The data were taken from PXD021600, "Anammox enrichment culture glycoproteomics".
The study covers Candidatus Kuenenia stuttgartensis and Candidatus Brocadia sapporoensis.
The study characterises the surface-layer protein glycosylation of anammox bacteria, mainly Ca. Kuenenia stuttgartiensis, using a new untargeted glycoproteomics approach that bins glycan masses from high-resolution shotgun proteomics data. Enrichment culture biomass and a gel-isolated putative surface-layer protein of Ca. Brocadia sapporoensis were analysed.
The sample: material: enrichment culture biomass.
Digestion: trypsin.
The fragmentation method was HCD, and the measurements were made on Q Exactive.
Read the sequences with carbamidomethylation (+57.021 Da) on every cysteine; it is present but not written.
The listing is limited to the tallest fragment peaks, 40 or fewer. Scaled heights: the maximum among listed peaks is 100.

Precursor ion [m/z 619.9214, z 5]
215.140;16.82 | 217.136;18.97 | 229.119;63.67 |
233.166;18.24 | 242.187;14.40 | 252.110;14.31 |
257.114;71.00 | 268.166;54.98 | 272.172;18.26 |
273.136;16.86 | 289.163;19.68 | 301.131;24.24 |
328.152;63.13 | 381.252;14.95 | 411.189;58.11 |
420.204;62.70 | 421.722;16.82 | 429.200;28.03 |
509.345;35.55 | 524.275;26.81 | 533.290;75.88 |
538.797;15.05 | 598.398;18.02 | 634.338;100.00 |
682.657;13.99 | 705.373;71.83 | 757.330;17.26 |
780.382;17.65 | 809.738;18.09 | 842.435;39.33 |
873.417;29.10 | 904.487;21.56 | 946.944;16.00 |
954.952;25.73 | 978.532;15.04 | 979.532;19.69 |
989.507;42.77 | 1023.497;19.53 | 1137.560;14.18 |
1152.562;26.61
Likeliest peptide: (fo)-DIATIKPVAIHYGEGVNHYFHATLMNR (probable)
Precursor error: +8.4 ppm
Share of listed intensity explained: 79%
Cleavages seen: 15 of 26
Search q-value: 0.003
Protein match: Nitrite oxidoreductase subunit A (narG, Q1PZD8)
Species: Kuenenia stuttgartiensis
Neutral mass: 3094.571 Da
Order not fixed by the main ion series: D1-I2, I5-I10, G13-E14, G15-H18, N26-R27
Fragment annotation: internal TI at 215.140, a(2)+ at 229.119, internal IK at 242.187, internal NH at 252.110, b(2)+ at 257.114, internal PVA at 268.166, internal HY-CO at 273.136, y(2)+ at 289.163, internal HY at 301.131, b(3)+ at 328.152, internal PVAI at 381.252, b(4)-H2O+ at 411.189, y(3)+ at 420.204, y(7)++ at 421.722, b(4)+ at 429.200, b(5)-H2O+ at 524.275, y(4)+ at 533.290, y(5)+ at 634.338, y(17)+++ at 682.657, y(6)+ at 705.373, y(13)++ at 780.382, y(7)+ at 842.435, y(15)++ at 873.417, y(16)++ at 954.952, y(8)+ at 989.507, y(9)+ at 1152.562